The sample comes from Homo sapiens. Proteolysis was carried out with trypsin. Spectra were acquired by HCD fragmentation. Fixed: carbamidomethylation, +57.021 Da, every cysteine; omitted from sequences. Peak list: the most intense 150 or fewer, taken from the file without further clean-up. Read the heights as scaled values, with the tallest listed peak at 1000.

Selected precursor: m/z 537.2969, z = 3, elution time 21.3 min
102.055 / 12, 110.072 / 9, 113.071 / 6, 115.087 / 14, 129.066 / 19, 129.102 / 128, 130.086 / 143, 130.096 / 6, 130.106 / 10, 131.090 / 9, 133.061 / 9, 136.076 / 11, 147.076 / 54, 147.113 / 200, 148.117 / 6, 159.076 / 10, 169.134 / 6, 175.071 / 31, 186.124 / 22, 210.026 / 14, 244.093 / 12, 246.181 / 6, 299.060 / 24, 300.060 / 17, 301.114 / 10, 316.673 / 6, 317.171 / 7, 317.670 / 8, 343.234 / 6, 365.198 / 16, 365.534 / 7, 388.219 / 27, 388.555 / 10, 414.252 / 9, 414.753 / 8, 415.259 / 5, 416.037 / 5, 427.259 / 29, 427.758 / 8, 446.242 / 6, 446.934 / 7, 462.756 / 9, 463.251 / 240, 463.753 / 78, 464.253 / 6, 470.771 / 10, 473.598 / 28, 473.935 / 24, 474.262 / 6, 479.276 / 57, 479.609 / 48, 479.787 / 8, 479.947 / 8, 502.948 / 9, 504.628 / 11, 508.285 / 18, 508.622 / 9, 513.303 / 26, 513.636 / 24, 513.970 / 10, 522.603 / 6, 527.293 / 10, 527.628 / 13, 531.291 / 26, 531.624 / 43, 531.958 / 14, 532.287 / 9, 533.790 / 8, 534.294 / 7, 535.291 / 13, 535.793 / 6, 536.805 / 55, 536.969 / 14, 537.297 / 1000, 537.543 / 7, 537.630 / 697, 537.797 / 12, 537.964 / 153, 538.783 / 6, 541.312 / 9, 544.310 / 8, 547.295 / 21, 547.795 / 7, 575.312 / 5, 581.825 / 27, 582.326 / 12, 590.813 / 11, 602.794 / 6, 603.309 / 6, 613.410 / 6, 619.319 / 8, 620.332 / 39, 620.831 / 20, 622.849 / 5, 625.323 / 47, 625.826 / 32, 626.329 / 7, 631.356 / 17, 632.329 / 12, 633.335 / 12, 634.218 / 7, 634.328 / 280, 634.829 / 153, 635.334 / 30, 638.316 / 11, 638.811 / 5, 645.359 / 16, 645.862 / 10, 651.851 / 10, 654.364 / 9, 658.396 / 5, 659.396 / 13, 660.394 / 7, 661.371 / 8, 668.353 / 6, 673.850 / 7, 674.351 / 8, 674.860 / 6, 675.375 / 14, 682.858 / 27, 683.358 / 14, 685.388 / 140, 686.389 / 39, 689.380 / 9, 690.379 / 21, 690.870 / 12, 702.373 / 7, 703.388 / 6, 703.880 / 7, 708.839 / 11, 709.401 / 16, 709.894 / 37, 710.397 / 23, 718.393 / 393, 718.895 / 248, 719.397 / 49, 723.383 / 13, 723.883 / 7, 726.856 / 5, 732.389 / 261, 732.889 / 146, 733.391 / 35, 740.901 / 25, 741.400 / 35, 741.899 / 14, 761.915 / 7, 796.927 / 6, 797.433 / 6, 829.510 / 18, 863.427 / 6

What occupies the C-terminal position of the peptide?
K, lysine.

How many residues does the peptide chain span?
It has 17 residues.

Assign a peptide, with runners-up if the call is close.
- SSPLRGPGASRGGSPVK - 0.99

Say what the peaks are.
mz,ion
129.066,internal GA
129.102,y1-H2O
130.086,y1-NH3
130.106,y1-H2O 13C
131.090,y1-NH3 13C
147.076,a2
147.113,y1
148.117,y1 13C
159.076,internal AS
175.071,b2
246.181,y2
343.234,y3
479.276,y15^3
479.609,y15^3 13C
479.947,y15^3 13C2
508.285,y16^3
508.622,y16^3 13C
531.291,parent-H2O^3
531.624,parent-NH3^3
531.958,parent-NH3^3 13C
532.287,parent-NH3^3 13C2
533.790,b11^2
534.294,b11^2 13C
535.291,y12^2
535.793,y12^2 13C
537.297,parent^3
537.630,parent^3 13C
537.964,parent^3 13C2
541.312,b5
544.310,y6
590.813,b13^2
625.323,b14-H2O^2
625.826,b14-H2O^2 13C
626.329,b14-H2O^2 13C2
634.328,b14^2
634.829,b14^2 13C
635.334,b14^2 13C2
661.371,y14-NH3^2
673.850,b15-H2O^2
674.351,b15-H2O^2 13C
682.858,b15^2
683.358,b15^2 13C
709.401,y15-H2O^2
709.894,y15-NH3^2
710.397,y15-NH3^2 13C
723.383,b16-H2O^2
723.883,b16-H2O^2 13C
732.389,b16^2
732.889,b16^2 13C
733.391,b16^2 13C2